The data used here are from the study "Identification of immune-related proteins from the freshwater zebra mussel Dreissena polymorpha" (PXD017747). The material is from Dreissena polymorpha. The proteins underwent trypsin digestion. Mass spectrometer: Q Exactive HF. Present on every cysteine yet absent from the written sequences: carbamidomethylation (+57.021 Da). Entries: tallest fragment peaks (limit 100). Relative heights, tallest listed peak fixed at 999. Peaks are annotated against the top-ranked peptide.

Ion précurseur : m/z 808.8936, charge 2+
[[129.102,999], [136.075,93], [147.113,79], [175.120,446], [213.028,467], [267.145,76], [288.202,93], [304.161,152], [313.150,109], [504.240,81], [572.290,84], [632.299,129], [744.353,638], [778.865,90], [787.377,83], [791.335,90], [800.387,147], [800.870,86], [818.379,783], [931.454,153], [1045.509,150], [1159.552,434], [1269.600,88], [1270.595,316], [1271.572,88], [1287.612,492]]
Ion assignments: 175.12 y1, 304.16 y2, 313.15 b3-17, 504.24 y4, 632.30 y5, 800.39 p-17^2, 818.38 y6, 931.45 y7, 1045.51 y8, 1159.55 y9, 1269.60 y10-18, 1270.60 y10-17, 1287.61 y10
Call: NSKQNNIWQAEER (firm)
Modified residues: none | Elemental formula: C67H105N23O24 | Source protein: Galectin (DPMN_130760, A0A9D4H5P5) | Protein's organism: Dreissena polymorpha | Order not shown by the fragments: N1-K3, A10-E11